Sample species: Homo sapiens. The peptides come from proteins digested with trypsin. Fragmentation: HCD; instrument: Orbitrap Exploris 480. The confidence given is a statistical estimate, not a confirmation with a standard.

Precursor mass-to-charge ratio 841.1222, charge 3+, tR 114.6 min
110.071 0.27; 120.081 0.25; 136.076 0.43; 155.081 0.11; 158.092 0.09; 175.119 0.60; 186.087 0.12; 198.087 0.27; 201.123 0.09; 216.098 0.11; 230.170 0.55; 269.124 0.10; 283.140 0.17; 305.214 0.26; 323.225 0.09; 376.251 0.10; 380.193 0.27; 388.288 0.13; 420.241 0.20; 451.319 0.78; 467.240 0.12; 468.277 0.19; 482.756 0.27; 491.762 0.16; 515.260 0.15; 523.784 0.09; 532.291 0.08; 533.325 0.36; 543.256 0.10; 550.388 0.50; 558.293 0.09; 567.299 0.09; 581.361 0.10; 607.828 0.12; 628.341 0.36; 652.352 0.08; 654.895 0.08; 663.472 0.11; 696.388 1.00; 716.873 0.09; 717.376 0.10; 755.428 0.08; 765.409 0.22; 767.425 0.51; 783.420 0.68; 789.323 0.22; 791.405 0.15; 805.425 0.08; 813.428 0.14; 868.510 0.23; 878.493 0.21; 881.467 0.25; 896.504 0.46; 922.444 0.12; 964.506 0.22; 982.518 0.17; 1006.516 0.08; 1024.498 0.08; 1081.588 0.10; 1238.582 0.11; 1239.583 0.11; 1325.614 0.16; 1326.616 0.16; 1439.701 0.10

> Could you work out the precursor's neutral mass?
The m/z less the proton mass (1.00728), all multiplied by 3, is 2520.345 Da.

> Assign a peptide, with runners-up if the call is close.
1. (tmtpro)-YLDSIPPGQYMDSSLVK(tmtpro) | almost certain, 99%

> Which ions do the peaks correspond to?
451.319 [y1] | 550.388 [y2] | 663.472 [y3] | 813.428 [y12²⁺] | 468.277 [b1] | 581.361 [b2] | 696.388 [b3] | 783.420 [b4] | 896.504 [b5] | 765.409 [b4-H2O] | 878.493 [b5-H2O] | 755.428 [a4] | 868.510 [a5] | 283.140 [PGQ internal] | 380.193 [PPGQ internal] | 543.256 [PPGQY internal] | 136.076 [imm Y] | 305.214 [intact tag]
Further peaks fit a co-eluting peptide: (tmtpro)-DLYANTVLSGGTTMYPGIADR (3+), giving 175.119 [y1] | 533.325 [b2] | 628.341 [y6] | 767.425 [b4] | 791.405 [y7] | 881.467 [b5] | 922.444 [y8] | 982.518 [b6] | 1081.588 [b7] | 1238.582 [y12] | 1325.614 [y13]